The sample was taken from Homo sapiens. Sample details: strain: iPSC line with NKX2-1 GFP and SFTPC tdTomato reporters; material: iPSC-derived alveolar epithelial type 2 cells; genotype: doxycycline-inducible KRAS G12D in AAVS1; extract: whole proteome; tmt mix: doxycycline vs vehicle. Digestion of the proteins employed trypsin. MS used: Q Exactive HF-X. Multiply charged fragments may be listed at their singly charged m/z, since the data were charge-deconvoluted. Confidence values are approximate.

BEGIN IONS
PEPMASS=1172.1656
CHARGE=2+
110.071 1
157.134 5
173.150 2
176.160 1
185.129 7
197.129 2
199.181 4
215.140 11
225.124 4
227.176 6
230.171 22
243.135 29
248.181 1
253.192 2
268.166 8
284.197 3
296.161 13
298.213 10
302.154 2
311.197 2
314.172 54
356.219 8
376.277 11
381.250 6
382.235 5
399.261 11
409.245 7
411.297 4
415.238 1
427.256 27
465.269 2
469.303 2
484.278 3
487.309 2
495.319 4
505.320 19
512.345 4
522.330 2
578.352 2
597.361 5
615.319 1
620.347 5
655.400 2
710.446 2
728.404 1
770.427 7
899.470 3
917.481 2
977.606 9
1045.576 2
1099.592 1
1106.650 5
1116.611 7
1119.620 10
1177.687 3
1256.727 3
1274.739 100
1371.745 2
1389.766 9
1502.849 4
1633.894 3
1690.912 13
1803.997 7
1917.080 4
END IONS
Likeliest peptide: ELAILLGMLDPAEK[TMT6plex]DEK[TMT6plex] (confidence 99%)
Mods: a TMT 6/10/11-plex tag on K14 and a TMT 6/10/11-plex tag on K17; Elemental formula: C99[13C]8H181N21[15N]2O32S; Explained intensity: 84%; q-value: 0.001; Protein: Peroxiredoxin-6 (PRDX6, P30041); Species: Homo sapiens; Measured neutral mass: 2342.317 Da
Marked peaks:
mz,ion
157.134,int(LA-28)
185.129,int(LA)
199.181,int(IL-28)
215.140,a2
225.124,b2-18
227.176,int(IL)
230.171,whole tag
243.135,b2
284.197,int(LLG)
296.161,b3-18
298.213,int(LAI)
302.154,int(LGM)
314.172,b3
376.277,y1
399.261,a4
409.245,b4-18
411.297,int(LAIL)
415.238,int(LLGM)
427.256,b4
487.309,y2-18
505.320,y2
522.330,b5-18
620.347,y3
655.400,int(PAEK[TMT6plex])
710.446,b7
770.427,int(PAEK[TMT6plex]D)
899.470,int(PAEK[TMT6plex]DE)
977.606,y4
1106.650,y5
1177.687,y6
1256.727,y7-18
1274.739,y7
1371.745,y8-18
1389.766,y8
1502.849,y9
1633.894,y10
1690.912,y11
1803.997,y12
1917.080,y13